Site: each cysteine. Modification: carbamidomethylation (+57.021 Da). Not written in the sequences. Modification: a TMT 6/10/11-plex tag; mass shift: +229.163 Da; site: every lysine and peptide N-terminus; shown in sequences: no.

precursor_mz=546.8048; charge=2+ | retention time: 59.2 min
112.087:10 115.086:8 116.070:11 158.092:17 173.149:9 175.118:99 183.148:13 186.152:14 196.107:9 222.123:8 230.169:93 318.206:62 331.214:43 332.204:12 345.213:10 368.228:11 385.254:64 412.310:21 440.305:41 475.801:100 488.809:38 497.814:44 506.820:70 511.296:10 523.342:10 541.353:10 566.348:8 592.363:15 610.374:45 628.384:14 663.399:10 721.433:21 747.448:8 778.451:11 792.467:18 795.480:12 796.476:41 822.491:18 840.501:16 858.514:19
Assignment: PLTS[Phospho]PLR [tentative]
Measured neutral mass: 1091.595 Da
Assigned peaks:
112.087 10 imm R-NH3
115.086 8 n/a
116.070 11 n/a
158.092 17 y1-NH3
173.149 9 n/a
175.118 99 y1
183.148 13 n/a
186.152 14 n/a
196.107 9 n/a
222.123 8 n/a
230.169 93 cleaved tag
318.206 62 n/a
331.214 43 n/a
332.204 12 n/a
345.213 10 n/a
368.228 11 y3-NH3
385.254 64 y3
412.310 21 a2
440.305 41 b2
475.801 100 n/a
488.809 38 n/a
497.814 44 precursor-H3PO4++
506.820 70 n/a
511.296 10 n/a
523.342 10 b3-H2O
541.353 10 b3
566.348 8 n/a
592.363 15 n/a
610.374 45 b4-H3PO4
628.384 14 n/a
663.399 10 n/a
721.433 21 n/a
747.448 8 n/a
778.451 11 n/a
792.467 18 n/a
795.480 12 n/a
796.476 41 n/a
822.491 18 n/a
840.501 16 n/a
858.514 19 n/a

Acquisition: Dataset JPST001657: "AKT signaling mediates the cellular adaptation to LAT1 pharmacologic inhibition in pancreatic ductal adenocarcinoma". The sample analysed here came from Homo sapiens. Proteins were subjected to digestion with trypsin. Spectra from Q Exactive.